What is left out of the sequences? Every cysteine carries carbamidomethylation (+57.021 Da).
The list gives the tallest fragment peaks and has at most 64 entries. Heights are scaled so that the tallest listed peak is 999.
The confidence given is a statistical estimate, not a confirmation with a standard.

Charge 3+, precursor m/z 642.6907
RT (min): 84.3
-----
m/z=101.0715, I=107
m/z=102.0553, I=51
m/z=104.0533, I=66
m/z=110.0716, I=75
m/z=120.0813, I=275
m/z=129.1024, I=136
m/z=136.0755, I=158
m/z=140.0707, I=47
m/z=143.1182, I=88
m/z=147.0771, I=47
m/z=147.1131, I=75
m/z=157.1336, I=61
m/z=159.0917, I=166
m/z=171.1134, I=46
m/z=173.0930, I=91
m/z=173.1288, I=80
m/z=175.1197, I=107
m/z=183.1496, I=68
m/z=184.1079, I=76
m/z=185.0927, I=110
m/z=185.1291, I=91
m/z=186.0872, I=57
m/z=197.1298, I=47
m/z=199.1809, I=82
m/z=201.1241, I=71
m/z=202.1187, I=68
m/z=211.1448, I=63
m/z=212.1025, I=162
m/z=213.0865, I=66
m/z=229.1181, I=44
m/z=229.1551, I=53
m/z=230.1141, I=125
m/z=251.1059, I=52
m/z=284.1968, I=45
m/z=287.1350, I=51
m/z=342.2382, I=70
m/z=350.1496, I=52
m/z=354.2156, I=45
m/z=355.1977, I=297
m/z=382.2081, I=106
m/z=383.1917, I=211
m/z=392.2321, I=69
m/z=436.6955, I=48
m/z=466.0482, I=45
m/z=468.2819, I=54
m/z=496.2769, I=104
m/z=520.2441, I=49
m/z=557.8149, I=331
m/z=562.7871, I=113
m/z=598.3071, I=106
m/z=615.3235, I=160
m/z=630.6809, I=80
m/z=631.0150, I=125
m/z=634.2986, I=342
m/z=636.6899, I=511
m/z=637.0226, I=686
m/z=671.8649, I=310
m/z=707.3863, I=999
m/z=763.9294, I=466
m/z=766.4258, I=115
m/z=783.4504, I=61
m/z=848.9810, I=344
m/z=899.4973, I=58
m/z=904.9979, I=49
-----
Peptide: QTGLIAIDSMIPIGRGQR - 99%
PTMs: none; Formula: C82H144N26O25S; Monoisotopic mass: 1925.0517 Da; Cleavages seen: 10 of 17; From protein: ATP synthase subunit alpha, chloroplastic (atpA, P06283); Species: Marchantia polymorpha; Measured neutral mass: 1925.050 Da; Order not fixed by the main ion series: Q1-T2, M10-I11, P12-Q17
Annotated peaks:
707.39,y13++
637.02,precursor-NH3+++
636.69,precursor-H2O+++
763.93,y14++
848.98,y16++
557.81,y10++
671.86,y12++
383.19,b4-NH3
212.10,b2-H2O
615.32,y11++
230.11,b2
766.43,y7-NH3
101.07,a1
175.12,y1
382.21,b4-H2O
496.28,b5-NH3
185.13,int. IA
143.12,int. GL-CO
201.12,int. ID-CO
392.23,y7++
202.12,a2
183.15,int. IP-CO
213.09,b2-NH3
104.05,imm(M)
211.14,int. IP
783.45,y7
157.13,int. IA-CO
899.50,b9
186.09,int. GQ
287.14,b3
171.11,int. GL
284.20,int. GLI
229.12,int. ID

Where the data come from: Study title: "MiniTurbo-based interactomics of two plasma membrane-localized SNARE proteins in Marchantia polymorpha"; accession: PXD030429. Taxon: Marchantia polymorpha. The peptides result from digestion with trypsin. Instrument used: Q Exactive. Fragmentation used: HCD.